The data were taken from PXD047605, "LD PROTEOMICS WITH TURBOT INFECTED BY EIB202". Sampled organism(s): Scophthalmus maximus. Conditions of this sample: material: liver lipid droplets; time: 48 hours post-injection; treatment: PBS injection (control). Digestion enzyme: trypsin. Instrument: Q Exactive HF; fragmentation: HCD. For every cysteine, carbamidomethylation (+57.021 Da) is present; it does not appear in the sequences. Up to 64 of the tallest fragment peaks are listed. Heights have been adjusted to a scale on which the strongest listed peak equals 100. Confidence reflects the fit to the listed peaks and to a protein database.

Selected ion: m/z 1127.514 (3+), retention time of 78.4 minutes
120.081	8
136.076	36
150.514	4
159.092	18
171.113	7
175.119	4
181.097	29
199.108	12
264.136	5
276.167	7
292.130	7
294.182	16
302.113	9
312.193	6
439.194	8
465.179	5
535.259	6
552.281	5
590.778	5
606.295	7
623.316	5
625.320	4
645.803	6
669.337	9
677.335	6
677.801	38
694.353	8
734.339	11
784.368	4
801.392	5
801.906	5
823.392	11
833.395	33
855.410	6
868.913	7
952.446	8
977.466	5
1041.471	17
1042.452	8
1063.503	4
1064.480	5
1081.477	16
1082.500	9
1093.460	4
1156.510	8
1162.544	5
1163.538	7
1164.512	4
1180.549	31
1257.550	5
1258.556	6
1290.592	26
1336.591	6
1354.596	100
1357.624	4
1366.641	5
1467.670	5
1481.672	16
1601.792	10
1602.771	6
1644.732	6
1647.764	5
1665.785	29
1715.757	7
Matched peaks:
175.119  y_1 +R
276.167  y_2 +T
669.337  y_5 +M(+15.99)FV
784.368  y_6 +D
855.410  y_7 +A
1041.471  y_9 +GE
1156.510  y_10 +D
1257.550  y_11 +T
1354.596  y_12 +P
677.801  y_12^2
1467.670  y_13 +L
734.339  y_13^2
1665.785  y_15 +PT
833.395  y_15^2
868.913  y_16^2 +A
292.130  b_2 +QY
439.194  b_3 +F
552.281  b_4 +I
623.316  b_5 +A
694.353  b_6 +A
823.392  b_7 +E
952.446  b_8 +E
1081.477  b_9 +E
1180.549  b_10 +V
1366.641  b_11 +W
1481.672  b_12 +D
1644.732  b_13 +Y
1715.757  b_14 +A
977.466  y_9-CH4SO
1290.592  y_12-CH4SO
1336.591  y_12-H2O
645.803  y_12-CH4SO^2
1601.792  y_15-CH4SO
1647.764  y_15-H2O
801.392  y_15-CH4SO^2
535.259  b_4-NH3
606.295  b_5-NH3
677.335  b_6-NH3
1162.544  b_10-H2O
1163.538  b_10-NH3
264.136  a_2
171.113  internal PT-CO
181.097  internal PT-H2O
199.108  internal PT
294.182  internal PTL-H2O
302.113  internal WD
312.193  internal PTL
465.179  internal WDY
625.320  internal PTLPTD
120.081  immonium F
136.076  immonium Y
159.092  immonium W
1258.556  y_11+i
Best match: QYFIAAEEEVWDYAPTLPTDGEADM(+15.99)FVTR
Est. probability: 99%
PTMs: oxidation on M25
Monoisotopic mass: 3379.5231 Da
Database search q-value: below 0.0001